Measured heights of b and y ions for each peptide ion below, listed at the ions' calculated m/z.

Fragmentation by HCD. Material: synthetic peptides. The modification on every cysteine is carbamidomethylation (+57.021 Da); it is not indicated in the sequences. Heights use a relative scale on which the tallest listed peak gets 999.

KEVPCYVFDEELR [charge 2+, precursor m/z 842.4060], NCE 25
175.119 | 50 (y1+) / 258.145 | 70 (b2+) / 288.203 | 130 (y2+) / 357.213 | 999 (b3+)
417.246 | 30 (y3+) / 454.266 | 20 (b4+) / 546.288 | 170 (y4+) / 614.297 | 20 (b5+)
661.315 | 40 (y5+) / 664.303 | 400 (y10++) / 713.837 | 270 (y11++) / 777.360 | 50 (b6+)
778.359 | 40 (y12++) / 808.384 | 110 (y6+) / 876.428 | 70 (b7+) / 907.452 | 80 (y7+)
1023.497 | 20 (b8+) / 1070.515 | 50 (y8+) / 1138.524 | 70 (b9+) / 1230.546 | 60 (y9+)
1327.599 | 709 (y10+) / 1396.609 | 30 (b11+) / 1426.667 | 60 (y11+)

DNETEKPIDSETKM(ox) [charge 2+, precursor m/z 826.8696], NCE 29
166.053 | 220 (y1+) / 230.077 | 220 (b2+) / 294.148 | 380 (y2+) / 359.120 | 290 (b3+)
395.196 | 400 (y3+) / 460.167 | 190 (b4+) / 524.238 | 60 (y4+) / 532.768 | 60 (y9++)
589.210 | 230 (b5+) / 597.290 | 20 (y10++) / 611.271 | 420 (y5+) / 647.813 | 210 (y11++)
680.299 | 40 (b12++) / 712.335 | 160 (y12++) / 717.305 | 90 (b6+) / 726.297 | 170 (y6+)
744.347 | 110 (b13++) / 769.356 | 470 (y13++) / 814.358 | 40 (b7+) / 839.382 | 30 (y7+)
927.442 | 150 (b8+) / 936.434 | 999 (y8+) / 1042.469 | 320 (b9+) / 1064.529 | 190 (y9+)
1193.572 | 80 (y10+) / 1258.543 | 220 (b11+) / 1294.620 | 60 (y11+) / 1359.591 | 170 (b12+)
1487.686 | 20 (b13+)

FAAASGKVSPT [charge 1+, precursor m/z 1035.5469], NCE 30
217.118 | 60 (y2+) / 219.113 | 50 (b2+) / 290.150 | 240 (b3+) / 304.150 | 50 (y3+)
361.187 | 140 (b4+) / 448.219 | 100 (b5+) / 505.241 | 130 (b6+) / 531.314 | 110 (y5+)
588.335 | 120 (y6+) / 633.336 | 380 (b7+) / 675.367 | 100 (y7+) / 732.404 | 999 (b8+)
817.441 | 70 (y9+) / 819.436 | 759 (b9+) / 916.489 | 50 (b10+)

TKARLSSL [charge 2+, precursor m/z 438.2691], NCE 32
132.102 | 100 (y1+) / 219.134 | 60 (y2+) / 230.150 | 40 (b2+) / 329.206 | 10 (b6++)
372.722 | 40 (b7++) / 387.745 | 120 (y7++) / 457.288 | 20 (b4+) / 575.351 | 50 (y5+)
646.388 | 999 (y6+) / 657.404 | 40 (b6+) / 744.436 | 40 (b7+) / 774.483 | 80 (y7+)

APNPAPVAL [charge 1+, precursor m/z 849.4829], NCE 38
132.102 | 17 (y1+) / 169.097 | 792 (b2+) / 203.139 | 172 (y2+) / 283.140 | 827 (b3+)
302.207 | 86 (y3+) / 380.193 | 999 (b4+) / 399.260 | 964 (y4+) / 451.230 | 448 (b5+)
470.297 | 86 (y5+) / 548.283 | 17 (b6+) / 567.350 | 138 (y6+) / 647.351 | 34 (b7+)

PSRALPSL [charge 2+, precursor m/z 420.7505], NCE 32
132.102 | 300 (y1+) / 185.092 | 140 (b2+) / 219.134 | 80 (y2+) / 263.161 | 190 (b5++)
311.687 | 290 (b6++) / 316.187 | 180 (y3+) / 341.193 | 110 (b3+) / 355.203 | 60 (b7++)
412.230 | 170 (b4+) / 429.271 | 10 (y4+) / 525.314 | 999 (b5+) / 656.409 | 20 (y6+)
709.399 | 250 (b7+) / 743.441 | 150 (y7+)

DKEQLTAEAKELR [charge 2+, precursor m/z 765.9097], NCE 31
175.119 | 140 (y1+) / 244.129 | 200 (b2+) / 288.203 | 350 (y2+) / 373.172 | 260 (b3+)
417.246 | 100 (y3+) / 459.256 | 20 (y8++) / 501.230 | 160 (b4+) / 545.341 | 80 (y4+)
579.828 | 80 (y10++) / 614.314 | 160 (b5+) / 616.378 | 260 (y5+) / 644.349 | 260 (y11++)
708.396 | 330 (y12++) / 715.362 | 50 (b6+) / 745.420 | 250 (y6+) / 786.399 | 30 (b7+)
816.457 | 450 (y7+) / 915.442 | 50 (b8+) / 917.505 | 999 (y8+) / 986.479 | 20 (b9+)
1030.589 | 529 (y9+) / 1114.574 | 30 (b10+) / 1158.648 | 390 (y10+) / 1243.616 | 90 (b11+)
1287.690 | 270 (y11+) / 1356.701 | 30 (b12+)

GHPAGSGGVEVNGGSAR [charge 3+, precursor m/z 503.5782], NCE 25
175.119 | 30 (y1+) / 195.088 | 110 (b2+) / 246.156 | 30 (y2+) / 281.141 | 80 (y6++)
282.630 | 10 (b7++) / 311.141 | 50 (b8++) / 330.675 | 70 (y7++) / 333.188 | 50 (y3+)
360.675 | 110 (b9++) / 363.178 | 20 (b4+) / 390.210 | 120 (y4+) / 395.196 | 20 (y8++)
420.199 | 10 (b5+) / 425.196 | 310 (b10++) / 447.231 | 529 (y5+) / 474.730 | 80 (b11++)
507.231 | 20 (b6+) / 531.752 | 20 (b12++) / 560.263 | 20 (b13++) / 561.274 | 999 (y6+)
564.253 | 40 (b7+) / 621.274 | 509 (b8+) / 657.823 | 70 (y15++) / 660.342 | 380 (y7+)
720.342 | 440 (b9+) / 789.385 | 230 (y8+) / 849.385 | 709 (b10+) / 948.453 | 100 (b11+)